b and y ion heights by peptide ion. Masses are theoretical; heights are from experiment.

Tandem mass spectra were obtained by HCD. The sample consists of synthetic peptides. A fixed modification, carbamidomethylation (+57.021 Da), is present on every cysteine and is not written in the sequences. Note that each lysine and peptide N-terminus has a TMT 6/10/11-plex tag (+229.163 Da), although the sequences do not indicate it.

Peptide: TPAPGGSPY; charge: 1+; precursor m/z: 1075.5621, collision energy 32
mz: 279.134, y: 290, assignment: y2
mz: 331.218, y: 509, assignment: b1
mz: 366.166, y: 40, assignment: y3
mz: 428.271, y: 30, assignment: b2
mz: 499.308, y: 749, assignment: b3
mz: 577.262, y: 999, assignment: y6
mz: 596.361, y: 20, assignment: b4
mz: 648.299, y: 70, assignment: y7
mz: 653.382, y: 90, assignment: b5
mz: 710.403, y: 190, assignment: b6
mz: 745.352, y: 400, assignment: y8
mz: 797.435, y: 450, assignment: b7
mz: 894.488, y: 10, assignment: b8

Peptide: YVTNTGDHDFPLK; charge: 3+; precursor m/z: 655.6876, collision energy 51
mz: 376.276, y: 689, assignment: y1
mz: 393.234, y: 999, assignment: b1
mz: 489.360, y: 220, assignment: y2
mz: 492.302, y: 460, assignment: b2
mz: 559.277, y: 10, assignment: b8^2
mz: 586.413, y: 240, assignment: y3
mz: 593.350, y: 210, assignment: b3
mz: 707.393, y: 140, assignment: b4
mz: 733.481, y: 40, assignment: y4
mz: 808.440, y: 30, assignment: b5
mz: 865.462, y: 30, assignment: b6
mz: 980.489, y: 120, assignment: b7

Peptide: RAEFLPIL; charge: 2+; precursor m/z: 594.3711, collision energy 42
mz: 132.102, y: 81, assignment: y1
mz: 245.186, y: 189, assignment: y2
mz: 342.239, y: 162, assignment: y3
mz: 367.213, y: 796, assignment: b4^2
mz: 386.271, y: 148, assignment: b1
mz: 423.755, y: 958, assignment: b5^2
mz: 457.308, y: 54, assignment: b2
mz: 472.282, y: 999, assignment: b6^2
mz: 528.824, y: 54, assignment: b7^2
mz: 586.351, y: 607, assignment: b3
mz: 733.419, y: 742, assignment: b4
mz: 846.503, y: 634, assignment: b5
mz: 943.556, y: 13, assignment: b6

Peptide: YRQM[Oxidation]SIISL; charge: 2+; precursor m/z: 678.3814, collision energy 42
mz: 132.102, y: 492, assignment: y1
mz: 219.134, y: 999, assignment: y2
mz: 332.218, y: 116, assignment: y3
mz: 393.234, y: 174, assignment: b1
mz: 412.718, y: 145, assignment: b4^2
mz: 456.234, y: 550, assignment: b5^2
mz: 482.268, y: 29, assignment: y8^2
mz: 512.776, y: 290, assignment: b6^2
mz: 549.335, y: 261, assignment: b2
mz: 569.318, y: 72, assignment: b7^2
mz: 612.834, y: 29, assignment: b8^2
mz: 677.393, y: 58, assignment: b3
mz: 911.461, y: 101, assignment: b5
mz: 1024.545, y: 145, assignment: b6
mz: 1137.629, y: 275, assignment: b7

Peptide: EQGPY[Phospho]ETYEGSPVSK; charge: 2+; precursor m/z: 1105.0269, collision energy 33
mz: 359.213, y: 609, assignment: b1
mz: 376.276, y: 450, assignment: y1
mz: 463.308, y: 689, assignment: y2
mz: 487.271, y: 859, assignment: b2
mz: 544.293, y: 589, assignment: b3
mz: 562.376, y: 50, assignment: y3
mz: 659.429, y: 999, assignment: y4
mz: 746.461, y: 190, assignment: y5
mz: 803.482, y: 619, assignment: y6
mz: 833.384, y: 20, assignment: y12^2
mz: 884.375, y: 70, assignment: b5
mz: 925.924, y: 30, assignment: y14^2
mz: 932.525, y: 240, assignment: y7
mz: 1013.418, y: 190, assignment: b6
mz: 1114.466, y: 70, assignment: b7
mz: 1196.636, y: 180, assignment: y9
mz: 1277.529, y: 70, assignment: b8
mz: 1325.679, y: 40, assignment: y10
mz: 1406.571, y: 190, assignment: b9
mz: 1463.593, y: 80, assignment: b10
mz: 1550.625, y: 70, assignment: b11
mz: 1665.761, y: 100, assignment: y12
mz: 1722.782, y: 120, assignment: y13
mz: 1746.746, y: 60, assignment: b13

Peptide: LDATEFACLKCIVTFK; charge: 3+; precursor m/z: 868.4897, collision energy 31
mz: 343.254, y: 350, assignment: b1
mz: 376.276, y: 500, assignment: y1
mz: 458.281, y: 839, assignment: b2
mz: 523.344, y: 270, assignment: y2
mz: 529.318, y: 240, assignment: b3
mz: 624.392, y: 569, assignment: y3
mz: 630.366, y: 110, assignment: b4
mz: 677.420, y: 230, assignment: y7^2
mz: 723.460, y: 519, assignment: y4
mz: 733.962, y: 100, assignment: y8^2
mz: 759.409, y: 310, assignment: b5
mz: 804.447, y: 809, assignment: b10^2
mz: 813.977, y: 220, assignment: y9^2
mz: 836.544, y: 490, assignment: y5
mz: 849.496, y: 380, assignment: y10^2
mz: 884.462, y: 549, assignment: b11^2
mz: 906.477, y: 170, assignment: b6
mz: 923.030, y: 450, assignment: y11^2
mz: 941.004, y: 749, assignment: b12^2
mz: 977.514, y: 200, assignment: b7
mz: 987.551, y: 170, assignment: y12^2
mz: 990.539, y: 649, assignment: b13^2
mz: 996.575, y: 500, assignment: y6
mz: 1038.075, y: 260, assignment: y13^2
mz: 1041.062, y: 390, assignment: b14^2
mz: 1073.594, y: 999, assignment: y14^2
mz: 1114.597, y: 180, assignment: b15^2
mz: 1131.107, y: 589, assignment: y15^2
mz: 1137.545, y: 90, assignment: b8
mz: 1250.629, y: 70, assignment: b9
mz: 1353.833, y: 90, assignment: y7